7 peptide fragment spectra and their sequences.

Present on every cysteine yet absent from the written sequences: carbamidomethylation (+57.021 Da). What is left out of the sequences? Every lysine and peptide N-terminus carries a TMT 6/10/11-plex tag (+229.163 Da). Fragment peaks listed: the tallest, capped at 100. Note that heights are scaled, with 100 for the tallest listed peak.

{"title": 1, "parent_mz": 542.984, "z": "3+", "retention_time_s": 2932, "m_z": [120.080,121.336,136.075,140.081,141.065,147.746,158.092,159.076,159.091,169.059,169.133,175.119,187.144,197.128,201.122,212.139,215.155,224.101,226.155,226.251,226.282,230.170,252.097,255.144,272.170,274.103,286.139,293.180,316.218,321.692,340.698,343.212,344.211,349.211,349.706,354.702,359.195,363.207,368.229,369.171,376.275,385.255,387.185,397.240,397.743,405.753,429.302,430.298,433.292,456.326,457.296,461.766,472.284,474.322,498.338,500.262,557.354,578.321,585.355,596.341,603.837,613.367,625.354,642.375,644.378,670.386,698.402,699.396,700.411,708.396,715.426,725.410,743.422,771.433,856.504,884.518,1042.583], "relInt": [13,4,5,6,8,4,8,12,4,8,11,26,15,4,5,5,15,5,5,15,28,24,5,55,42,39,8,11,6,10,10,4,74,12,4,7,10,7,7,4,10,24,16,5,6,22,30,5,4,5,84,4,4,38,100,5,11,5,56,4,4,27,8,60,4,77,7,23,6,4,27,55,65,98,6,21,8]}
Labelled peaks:
mz,ion
175.119,y(1)+ +R
272.170,y(2)+ +P
385.255,y(3)+ +L
498.338,y(4)+ +I
613.367,y(5)+ +D
670.386,y(6)+ +G
771.433,y(7)+ +T
884.518,y(8)+ +I
1042.583,y(10)+ +GT
344.211,b(1)+ +N
457.296,b(2)+ +I
585.355,b(3)+ +Q
642.375,b(4)+ +G
743.422,b(5)+ +T
856.504,b(6)+ +I
158.092,y(1)-NH3+
255.144,y(2)-NH3+
368.229,y(3)-NH3+
596.341,y(5)-NH3+
625.354,b(4)-NH3+
725.410,b(5)-H2O+
316.218,a(1)+
429.302,a(2)+
557.354,a(3)+
715.426,a(5)+
141.065,int(GT-H2O)
159.076,int(GT)
274.103,int(TGD)
286.139,int(GDI)
387.185,int(ITGD)
230.170,intact tag
Likeliest peptide: NIQGTITGDILPR
Confidence: firm, 99%
Calculated monoisotopic mass: 1625.9304 Da | Backbone bonds with an ion: 12 of 12 | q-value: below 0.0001 | Species: Homo sapiens

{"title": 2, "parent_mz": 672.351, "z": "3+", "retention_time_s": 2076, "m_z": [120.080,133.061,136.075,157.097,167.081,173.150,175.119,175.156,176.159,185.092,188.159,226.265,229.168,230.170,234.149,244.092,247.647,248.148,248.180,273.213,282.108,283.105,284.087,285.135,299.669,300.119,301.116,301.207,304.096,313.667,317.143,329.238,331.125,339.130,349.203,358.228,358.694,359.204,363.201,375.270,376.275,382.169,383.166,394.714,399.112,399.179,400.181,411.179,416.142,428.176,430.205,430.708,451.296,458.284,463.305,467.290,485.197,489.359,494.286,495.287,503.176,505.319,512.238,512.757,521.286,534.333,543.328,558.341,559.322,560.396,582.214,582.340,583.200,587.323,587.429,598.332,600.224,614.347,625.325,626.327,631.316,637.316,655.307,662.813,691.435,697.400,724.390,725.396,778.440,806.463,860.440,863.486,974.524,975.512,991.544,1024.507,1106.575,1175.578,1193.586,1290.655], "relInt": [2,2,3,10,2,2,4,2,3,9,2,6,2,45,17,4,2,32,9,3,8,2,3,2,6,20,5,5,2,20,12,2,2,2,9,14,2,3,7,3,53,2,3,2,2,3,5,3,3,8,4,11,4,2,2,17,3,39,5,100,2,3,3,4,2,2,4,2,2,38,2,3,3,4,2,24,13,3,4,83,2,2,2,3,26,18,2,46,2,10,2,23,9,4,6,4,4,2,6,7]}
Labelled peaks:
mz,ion
376.275,y(1)+ +K
489.359,y(2)+ +L
560.396,y(3)+ +A
691.435,y(4)+ +M
806.463,y(5)+ +D
863.486,y(6)+ +G
991.544,y(7)+ +Q
1106.575,y(8)+ +D
1290.655,y(10)+ +PS
301.207,b(1)+ +A
358.228,b(2)+ +G
495.287,b(3)+ +H
248.148,b(3)++
626.327,b(4)+ +M
313.667,b(4)++
725.396,b(5)+ +V
363.201,b(5)++
1024.507,b(8)+ +PSD
512.757,b(8)++
662.813,b(11)++ +QGD
974.524,y(7)-NH3+
637.316,y(10)-NH3++
273.213,a(1)+
467.290,a(3)+
598.332,a(4)+
697.400,a(5)+
157.097,int(PS-CO)
167.081,int(PS-H2O)
185.092,int(PS)
244.092,int(DQ)
282.108,int(PSD-H2O)
300.119,int(PSD)
301.116,int(DQG)
304.096,int(GDM)
331.125,int(SDQ)
416.142,int(DQGD)
428.176,int(PSDQ)
485.197,int(PSDQG)
600.224,int(PSDQGD)
230.170,intact tag
Likeliest peptide: AGHMVPSDQGDMALK
Confidence: firm, 99%
Calculated monoisotopic mass: 2014.0382 Da | Backbone bonds with an ion: 13 of 14 | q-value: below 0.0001 | Species: Homo sapiens

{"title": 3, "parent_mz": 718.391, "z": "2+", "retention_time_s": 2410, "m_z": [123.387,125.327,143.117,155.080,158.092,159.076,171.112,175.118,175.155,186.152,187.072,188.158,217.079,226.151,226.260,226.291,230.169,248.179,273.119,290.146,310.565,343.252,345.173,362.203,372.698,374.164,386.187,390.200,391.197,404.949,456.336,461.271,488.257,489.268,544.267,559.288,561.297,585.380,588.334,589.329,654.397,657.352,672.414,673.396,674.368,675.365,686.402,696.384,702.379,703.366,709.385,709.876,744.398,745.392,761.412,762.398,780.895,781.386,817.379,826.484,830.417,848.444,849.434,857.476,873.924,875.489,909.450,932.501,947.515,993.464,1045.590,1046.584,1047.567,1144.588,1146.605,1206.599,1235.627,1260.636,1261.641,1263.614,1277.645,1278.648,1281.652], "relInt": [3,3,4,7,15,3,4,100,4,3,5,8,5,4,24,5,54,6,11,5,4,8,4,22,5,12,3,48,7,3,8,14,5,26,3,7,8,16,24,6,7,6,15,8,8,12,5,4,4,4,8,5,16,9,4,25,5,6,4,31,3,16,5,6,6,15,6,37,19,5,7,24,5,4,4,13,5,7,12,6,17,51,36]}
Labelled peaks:
mz,ion
175.118,y(1)+ +R
290.146,y(2)+ +D
391.197,y(3)+ +T
561.297,y(5)+ +GI
761.412,y(7)+ +SL
848.444,y(8)+ +S
947.515,y(9)+ +V
1046.584,y(10)+ +V
390.200,b(1)+ +C
489.268,b(2)+ +V
588.334,b(3)+ +V
675.365,b(4)+ +S
762.398,b(5)+ +S
875.489,b(6)+ +L
932.501,b(7)+ +G
1045.590,b(8)+ +I
158.092,y(1)-NH3+
273.119,y(2)-NH3+
374.164,y(3)-NH3+
544.267,y(5)-NH3+
372.698,y(7)-NH3++
657.352,b(4)-H2O+
744.398,b(5)-H2O+
857.476,b(6)-H2O+
362.203,a(1)+
461.271,a(2)+
709.385,p-H2O++
709.876,p-NH3++
143.117,int(LG-CO)
171.112,int(LG)
217.079,int(TD)
230.169,intact tag
Likeliest peptide: CVVSSLGITDR
Confidence: firm, 99%
Calculated monoisotopic mass: 1434.7704 Da | Backbone bonds with an ion: 10 of 10 | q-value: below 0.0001 | Species: Homo sapiens

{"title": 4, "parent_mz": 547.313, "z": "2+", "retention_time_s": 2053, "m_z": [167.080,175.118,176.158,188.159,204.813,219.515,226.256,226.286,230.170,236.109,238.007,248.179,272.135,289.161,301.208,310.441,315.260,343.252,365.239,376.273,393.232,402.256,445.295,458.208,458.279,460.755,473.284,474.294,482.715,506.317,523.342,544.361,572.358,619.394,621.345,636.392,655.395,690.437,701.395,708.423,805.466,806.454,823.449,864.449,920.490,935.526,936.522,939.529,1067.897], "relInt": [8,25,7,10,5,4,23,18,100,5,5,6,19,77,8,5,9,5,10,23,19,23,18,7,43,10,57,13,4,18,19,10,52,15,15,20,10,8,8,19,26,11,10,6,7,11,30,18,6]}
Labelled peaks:
mz,ion
175.118,y(1)+ +R
289.161,y(2)+ +N
701.395,y(6)+
393.232,b(1)+ +Y
506.317,b(2)+ +L
619.394,b(3)+ +L
690.437,b(4)+ +A
805.466,b(5)+ +D
272.135,y(2)-NH3+
365.239,a(1)+
230.170,intact tag
Likeliest peptide: YLLADNR
Confidence: firm, 98%
Calculated monoisotopic mass: 1092.6130 Da | Backbone bonds with an ion: 6 of 6 | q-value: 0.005

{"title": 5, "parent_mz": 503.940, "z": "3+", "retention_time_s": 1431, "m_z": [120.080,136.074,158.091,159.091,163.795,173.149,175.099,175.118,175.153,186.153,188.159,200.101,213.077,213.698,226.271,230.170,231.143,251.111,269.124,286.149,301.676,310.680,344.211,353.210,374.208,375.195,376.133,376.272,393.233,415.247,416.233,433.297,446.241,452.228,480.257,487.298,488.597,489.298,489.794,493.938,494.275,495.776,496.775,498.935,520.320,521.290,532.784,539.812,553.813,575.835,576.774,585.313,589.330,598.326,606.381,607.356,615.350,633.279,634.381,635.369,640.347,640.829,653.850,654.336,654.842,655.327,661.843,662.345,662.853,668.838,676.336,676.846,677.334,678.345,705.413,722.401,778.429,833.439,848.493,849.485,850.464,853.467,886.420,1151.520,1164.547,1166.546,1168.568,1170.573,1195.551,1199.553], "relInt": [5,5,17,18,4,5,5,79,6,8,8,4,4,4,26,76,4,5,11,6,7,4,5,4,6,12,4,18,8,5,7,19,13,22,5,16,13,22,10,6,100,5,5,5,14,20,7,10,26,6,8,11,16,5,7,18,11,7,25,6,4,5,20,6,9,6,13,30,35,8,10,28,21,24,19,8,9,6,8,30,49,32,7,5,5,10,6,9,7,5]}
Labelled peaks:
mz,ion
376.272,y(1)+ +K
433.297,y(2)+ +G
520.320,y(3)+ +S
607.356,y(4)+ +S
532.784,y(7)++ +RWD
446.241,b(2)+ +TD
301.676,b(3)++ +R
452.228,b(5)++ +WD
585.313,b(3)-NH3+
886.420,b(5)-NH3+
159.091,imm W
230.170,intact tag
Likeliest peptide: TDRWDSSGK
Confidence: good, 90%
Calculated monoisotopic mass: 1508.7989 Da | Backbone bonds with an ion: 6 of 8 | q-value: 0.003 | Species: Homo sapiens

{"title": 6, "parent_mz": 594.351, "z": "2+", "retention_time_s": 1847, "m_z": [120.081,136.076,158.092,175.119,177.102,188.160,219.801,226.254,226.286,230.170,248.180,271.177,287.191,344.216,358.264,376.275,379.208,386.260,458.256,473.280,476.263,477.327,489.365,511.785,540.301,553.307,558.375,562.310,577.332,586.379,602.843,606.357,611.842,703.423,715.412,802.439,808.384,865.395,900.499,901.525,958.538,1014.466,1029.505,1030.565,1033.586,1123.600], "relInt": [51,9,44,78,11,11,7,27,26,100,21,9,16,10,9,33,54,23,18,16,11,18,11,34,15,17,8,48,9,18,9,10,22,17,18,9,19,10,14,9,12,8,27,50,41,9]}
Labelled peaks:
mz,ion
175.119,y(1)+ +R
473.280,y(4)+ +QGL
802.439,y(7)+ +ISE
287.191,b(1)+ +G
386.260,b(2)+ +V
586.379,b(4)+ +IS
715.412,b(5)+ +E
900.499,b(7)+ +QG
158.092,y(1)-NH3+
271.177,y(2)-NH3+
358.264,a(2)+
230.170,intact tag
Likeliest peptide: GVISEQGLR
Confidence: firm, 99%
Calculated monoisotopic mass: 1186.6873 Da | Backbone bonds with an ion: 6 of 8 | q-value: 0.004 | Species: Homo sapiens

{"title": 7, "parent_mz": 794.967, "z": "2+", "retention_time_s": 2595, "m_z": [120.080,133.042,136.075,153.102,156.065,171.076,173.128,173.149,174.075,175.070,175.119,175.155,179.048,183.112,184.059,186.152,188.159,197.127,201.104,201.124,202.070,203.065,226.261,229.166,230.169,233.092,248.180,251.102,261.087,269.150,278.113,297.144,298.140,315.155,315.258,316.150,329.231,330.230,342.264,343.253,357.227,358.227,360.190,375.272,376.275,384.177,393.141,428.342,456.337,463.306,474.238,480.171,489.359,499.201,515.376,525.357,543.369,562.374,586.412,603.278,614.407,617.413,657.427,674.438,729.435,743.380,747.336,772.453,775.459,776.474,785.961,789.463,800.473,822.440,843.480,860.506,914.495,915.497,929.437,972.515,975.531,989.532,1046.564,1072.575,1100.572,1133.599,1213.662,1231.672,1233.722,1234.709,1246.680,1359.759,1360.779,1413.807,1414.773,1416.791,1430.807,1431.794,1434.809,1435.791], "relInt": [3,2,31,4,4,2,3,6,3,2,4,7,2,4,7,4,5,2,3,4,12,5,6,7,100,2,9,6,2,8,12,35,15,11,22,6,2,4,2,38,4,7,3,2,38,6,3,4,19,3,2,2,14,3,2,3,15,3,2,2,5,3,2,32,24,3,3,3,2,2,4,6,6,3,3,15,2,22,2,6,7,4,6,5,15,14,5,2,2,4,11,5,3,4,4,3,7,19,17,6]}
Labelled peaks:
mz,ion
376.275,y(1)+ +K
489.359,y(2)+ +I
617.413,y(3)+ +Q
674.438,y(4)+ +G
789.463,y(5)+ +D
860.506,y(6)+ +A
975.531,y(7)+ +D
1046.564,y(8)+ +A
1133.599,y(9)+ +S
1246.680,y(10)+ +L
343.253,b(1)+ +L
456.337,b(2)+ +L
543.369,b(3)+ +S
614.407,b(4)+ +A
729.435,b(5)+ +D
800.473,b(6)+ +A
915.497,b(7)+ +D
972.515,b(8)+ +G
1100.572,b(9)+ +Q
1213.662,b(10)+ +I
843.480,y(6)-NH3+
525.357,b(3)-H2O+
315.258,a(1)+
428.342,a(2)+
515.376,a(3)+
586.412,a(4)+
1072.575,a(9)+
785.961,p-H2O++
173.128,int(LS-CO)
183.112,int(LS-H2O)
201.124,int(LS)
230.169,intact tag
Likeliest peptide: LLSADADGQIK
Confidence: firm, 99%
Calculated monoisotopic mass: 1587.9238 Da | Backbone bonds with an ion: 10 of 10 | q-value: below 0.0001 | Species: Homo sapiens

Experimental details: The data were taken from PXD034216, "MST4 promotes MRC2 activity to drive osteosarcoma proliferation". Sample origin: Homo sapiens. The sample: strain: SaOS-2; material: osteosarcoma cells; tmt mix: MST4 overexpression and empty vector control, three replicates each. Proteolysis was carried out with trypsin. Mass spectrometer: Orbitrap Fusion. Fragmentation method: HCD.